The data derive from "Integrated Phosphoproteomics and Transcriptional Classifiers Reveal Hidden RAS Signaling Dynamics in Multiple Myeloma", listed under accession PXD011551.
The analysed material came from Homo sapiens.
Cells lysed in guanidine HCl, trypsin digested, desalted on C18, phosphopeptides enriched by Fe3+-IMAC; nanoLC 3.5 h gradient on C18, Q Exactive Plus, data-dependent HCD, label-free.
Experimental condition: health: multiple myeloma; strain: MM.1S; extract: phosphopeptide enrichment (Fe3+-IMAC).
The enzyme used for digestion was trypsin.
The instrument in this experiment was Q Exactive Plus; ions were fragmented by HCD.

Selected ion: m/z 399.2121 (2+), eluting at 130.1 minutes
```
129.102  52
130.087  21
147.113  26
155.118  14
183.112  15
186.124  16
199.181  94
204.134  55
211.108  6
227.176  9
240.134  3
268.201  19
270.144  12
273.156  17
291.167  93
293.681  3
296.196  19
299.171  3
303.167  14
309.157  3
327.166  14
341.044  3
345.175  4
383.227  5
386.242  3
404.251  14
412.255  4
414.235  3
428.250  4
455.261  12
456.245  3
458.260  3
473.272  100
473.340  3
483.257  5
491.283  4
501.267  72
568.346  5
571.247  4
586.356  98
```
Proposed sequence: LLS(+79.97)ISGK
Probability: 75%
Lower-ranked matches: LLS(+79.97)LSGK 20%
Mass alone cannot separate the I and L versions.
Precursor neutral mass: 796.410 Da
Fragment annotation for the leading candidate:
```
129.102  52 = y1-H2O
130.087  21 = y1-NH3
147.113  26 = y1
155.118  14 = n/a
183.112  15 = n/a
186.124  16 = y2-H2O
199.181  94 = a2
204.134  55 = y2
211.108  6 = n/a
227.176  9 = b2
240.134  3 = n/a
268.201  19 = n/a
270.144  12 = n/a
273.156  17 = y3-H2O
291.167  93 = y3
293.681  3 = y6-H3PO4++
296.196  19 = b3-H3PO4
299.171  3 = n/a
303.167  14 = n/a
309.157  3 = n/a
327.166  14 = n/a
341.044  3 = n/a
345.175  4 = n/a
383.227  5 = n/a
386.242  3 = y4-H2O
404.251  14 = y4
412.255  4 = n/a
414.235  3 = n/a
428.250  4 = n/a
455.261  12 = n/a
456.245  3 = n/a
458.260  3 = n/a
473.272  100 = y5-H3PO4
473.340  3 = n/a
483.257  5 = n/a
491.283  4 = n/a
501.267  72 = n/a
568.346  5 = n/a
571.247  4 = y5
586.356  98 = y6-H3PO4
```